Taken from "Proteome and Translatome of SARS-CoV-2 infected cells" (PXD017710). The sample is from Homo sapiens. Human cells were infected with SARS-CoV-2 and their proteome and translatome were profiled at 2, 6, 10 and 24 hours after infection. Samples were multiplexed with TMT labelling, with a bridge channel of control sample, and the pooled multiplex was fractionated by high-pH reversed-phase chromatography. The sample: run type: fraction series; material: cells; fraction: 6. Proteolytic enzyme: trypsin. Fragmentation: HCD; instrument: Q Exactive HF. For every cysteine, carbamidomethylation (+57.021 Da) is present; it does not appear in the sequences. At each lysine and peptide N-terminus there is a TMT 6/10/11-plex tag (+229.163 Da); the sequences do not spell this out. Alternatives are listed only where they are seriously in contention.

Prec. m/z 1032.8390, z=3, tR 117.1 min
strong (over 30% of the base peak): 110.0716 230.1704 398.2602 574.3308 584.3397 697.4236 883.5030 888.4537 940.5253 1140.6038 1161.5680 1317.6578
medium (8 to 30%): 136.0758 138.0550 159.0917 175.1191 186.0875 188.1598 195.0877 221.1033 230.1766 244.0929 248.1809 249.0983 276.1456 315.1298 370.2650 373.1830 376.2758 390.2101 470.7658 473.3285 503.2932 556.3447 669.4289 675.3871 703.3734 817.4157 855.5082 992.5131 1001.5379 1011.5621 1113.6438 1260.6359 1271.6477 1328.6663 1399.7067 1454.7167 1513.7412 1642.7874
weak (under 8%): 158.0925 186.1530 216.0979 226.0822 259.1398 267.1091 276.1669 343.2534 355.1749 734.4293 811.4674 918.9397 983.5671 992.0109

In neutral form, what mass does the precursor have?
It comes to 3095.495 Da, via (m/z − 1.00728) × 3.

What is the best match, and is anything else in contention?
PAWLWGAEMGANEHGVCIANEAINTR
Probability correct: 99%

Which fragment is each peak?
- immonium H, 110.0716
- y1-NH3, 158.0925
- immonium W, 159.0917
- y1, 175.1191
- int. AN, 186.0875
- int. HG, 195.0877
- int. NT, 216.0979
- int. NE-H2O, 226.0822
- tag ion, 230.1704
- int. NE, 244.0929
- int. EH-H2O, 249.0983
- y2-NH3, 259.1398
- int. EH, 267.1091
- y2, 276.1669
- int. ANE, 315.1298
- a2, 370.2650
- y3-NH3, 373.1830
- y3, 390.2101
- b2, 398.2602
- y4, 503.2932
- a3, 556.3447
- y5, 574.3308
- b3, 584.3397
- a4, 669.4289
- b4, 697.4236
- y6, 703.3734
- y7, 817.4157
- a5, 855.5082
- b5, 883.5030
- y8, 888.4537
- b15++, 918.9397
- b6, 940.5253
- a7, 983.5671
- y9, 1001.5379
- b7, 1011.5621
- b8, 1140.6038
- y10, 1161.5680
- y11, 1260.6359
- b9, 1271.6477
- y12, 1317.6578
- b10, 1328.6663
- b11, 1399.7067
- y13, 1454.7167
- b12, 1513.7412
- b13, 1642.7874

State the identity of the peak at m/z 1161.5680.
For m/z 1161.5680, the assignment is y10: the last 10 residues (CIANEAINTR), charge 1+.

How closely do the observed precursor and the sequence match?
Theoretical m/z 1032.8376; mass error +1.4 ppm.

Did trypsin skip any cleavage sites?
None present.